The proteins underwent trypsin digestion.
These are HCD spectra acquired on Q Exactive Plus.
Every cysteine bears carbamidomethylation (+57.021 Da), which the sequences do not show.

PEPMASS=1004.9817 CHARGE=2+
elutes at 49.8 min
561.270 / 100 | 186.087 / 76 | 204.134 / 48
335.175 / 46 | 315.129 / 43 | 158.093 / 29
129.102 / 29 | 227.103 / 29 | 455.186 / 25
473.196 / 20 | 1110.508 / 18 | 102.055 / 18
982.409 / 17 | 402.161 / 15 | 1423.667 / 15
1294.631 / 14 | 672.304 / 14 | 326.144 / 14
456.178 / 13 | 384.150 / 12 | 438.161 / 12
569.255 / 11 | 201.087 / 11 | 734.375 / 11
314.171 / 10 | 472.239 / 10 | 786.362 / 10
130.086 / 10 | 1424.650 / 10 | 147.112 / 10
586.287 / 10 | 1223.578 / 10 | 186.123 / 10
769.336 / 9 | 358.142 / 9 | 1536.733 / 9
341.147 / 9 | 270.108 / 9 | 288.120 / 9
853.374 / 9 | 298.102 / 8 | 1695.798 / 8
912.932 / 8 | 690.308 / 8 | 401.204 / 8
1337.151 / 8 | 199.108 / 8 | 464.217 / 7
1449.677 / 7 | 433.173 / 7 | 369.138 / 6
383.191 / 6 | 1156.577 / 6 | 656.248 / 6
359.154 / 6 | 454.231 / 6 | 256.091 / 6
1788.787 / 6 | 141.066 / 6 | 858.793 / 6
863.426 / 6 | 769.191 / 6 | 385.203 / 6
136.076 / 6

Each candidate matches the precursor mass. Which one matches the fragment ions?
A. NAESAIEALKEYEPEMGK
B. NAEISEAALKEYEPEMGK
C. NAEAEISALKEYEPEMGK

It is A, NAESAIEALKEYEPEMGK. Matched b and y ions by option: 20 for A, 15 for B and 15 for C.

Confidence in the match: secure, 99%
Peak labels: y1 147.112; y2 204.134; y3 335.175; y4 464.217; y5 561.270; y6 690.308; y7 853.374; y8 982.409; y9 1110.508; y10 1223.578; y11 1294.631; y12 1423.667; y13 1536.733; b2 186.087; b3 315.129; b4 402.161; b5 473.196; b6 586.287; b8 786.362; b11 1156.577; y1-18 129.102; y1-17 130.086; y2-18 186.123; y6-18 672.304; b3-17 298.102; b4-18 384.150; b5-18 455.186; b5-17 456.178; b6-17 569.255; b8-17 769.336; b16-17 1788.787; a2 158.093; internal EP-28 199.108; internal AE 201.087; internal EP 227.103; internal AES-18 270.108; internal AES 288.120; internal AIE 314.171; internal PEM 358.142; internal AESA 359.154; internal ESAI 401.204; imm E 102.055; imm Y 136.076